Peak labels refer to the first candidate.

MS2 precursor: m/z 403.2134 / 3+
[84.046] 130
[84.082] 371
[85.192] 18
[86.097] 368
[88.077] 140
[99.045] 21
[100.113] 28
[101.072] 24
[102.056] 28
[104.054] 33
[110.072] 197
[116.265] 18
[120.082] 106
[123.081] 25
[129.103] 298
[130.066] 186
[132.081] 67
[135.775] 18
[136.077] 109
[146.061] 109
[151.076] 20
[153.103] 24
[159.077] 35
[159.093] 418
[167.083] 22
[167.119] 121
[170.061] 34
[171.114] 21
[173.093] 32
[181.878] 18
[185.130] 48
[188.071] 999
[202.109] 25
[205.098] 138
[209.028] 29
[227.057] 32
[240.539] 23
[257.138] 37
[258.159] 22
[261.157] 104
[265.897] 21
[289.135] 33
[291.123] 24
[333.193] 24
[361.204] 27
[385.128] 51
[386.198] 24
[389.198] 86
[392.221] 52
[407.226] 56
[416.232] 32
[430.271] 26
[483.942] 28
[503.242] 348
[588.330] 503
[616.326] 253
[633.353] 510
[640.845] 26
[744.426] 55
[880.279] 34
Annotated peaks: 84.082 imm(K-NH3) | 86.097 imm(L/I) | 104.054 imm(M) | 159.093 imm(W) | 205.098 y1 | 258.159 b2 | 361.204 a3 | 389.198 b3 | 407.226 b7-H2O^2 | 416.232 b7^2 | 503.242 b4 | 588.330 a5 | 616.326 b5 | 744.426 b6
Candidates, best first:
1) RTMNIKSATW (secure)
Modifications: none
Matched intensity: 40%
Bonds covered: 7 of 9
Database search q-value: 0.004
Protein match: Hypoxia-inducible factor 1-alpha (HIF1A, Q16665)
Position in protein: 180-189
Taxon: Homo sapiens
Observed mass: 1206.618 Da

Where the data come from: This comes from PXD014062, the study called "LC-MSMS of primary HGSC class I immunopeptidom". Sample organism: Homo sapiens. Survey of the MHC class I immunopeptidome of primary high-grade serous ovarian cancer tumors to find tumor-specific antigens, including those from non-exonic and aberrantly expressed sequences. Each tumor was analysed separately, with some tumors injected twice; there are no treatment or control groups. Sample conditions: material: ovarian tumor tissue; clinical group: high-grade serous ovarian carcinoma; extract: MHC class I immunoprecipitated peptides (W6/32). Was there a digestion step? No, the peptides were measured without protease treatment. Note that the instrument was Q Exactive HF.